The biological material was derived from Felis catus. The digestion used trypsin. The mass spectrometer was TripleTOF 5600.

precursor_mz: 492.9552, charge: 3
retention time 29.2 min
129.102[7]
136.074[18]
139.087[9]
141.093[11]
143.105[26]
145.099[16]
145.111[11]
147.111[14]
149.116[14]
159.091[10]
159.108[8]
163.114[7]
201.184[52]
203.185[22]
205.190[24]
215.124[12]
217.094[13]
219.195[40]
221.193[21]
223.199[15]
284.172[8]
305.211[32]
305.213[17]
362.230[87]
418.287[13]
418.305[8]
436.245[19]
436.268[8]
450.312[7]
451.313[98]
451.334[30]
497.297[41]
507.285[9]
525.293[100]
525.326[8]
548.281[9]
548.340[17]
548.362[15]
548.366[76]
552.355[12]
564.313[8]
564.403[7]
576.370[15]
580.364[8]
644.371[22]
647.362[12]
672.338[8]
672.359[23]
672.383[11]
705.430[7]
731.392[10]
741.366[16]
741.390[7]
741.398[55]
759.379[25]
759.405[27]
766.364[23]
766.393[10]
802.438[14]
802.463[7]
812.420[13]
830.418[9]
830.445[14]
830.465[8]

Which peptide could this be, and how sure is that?
(itraq8)-GYFSAVPK(itraq8), 99%

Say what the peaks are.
[(451.313, "y(1)"), (548.366, "y(2)"), (362.230, "b(1)"), (525.293, "b(2)"), (672.359, "b(3)"), (759.405, "b(4)"), (830.418, "b(5)"), (507.285, "b(2)-H2O"), (741.390, "b(4)-H2O"), (812.420, "b(5)-H2O"), (497.297, "a(2)"), (644.371, "a(3)"), (731.392, "a(4)"), (802.438, "a(5)"), (136.074, "imm. Y"), (305.211, "tag ion")]

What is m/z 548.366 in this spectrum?
The ion y(2) accounts for m/z 548.366: the last 2 residues (PK), charge 1+.

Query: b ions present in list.
b1, b2, b3, b4 and b5.

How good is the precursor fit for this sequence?
The deviation from the calculated m/z of 492.9605 is -10.8 ppm.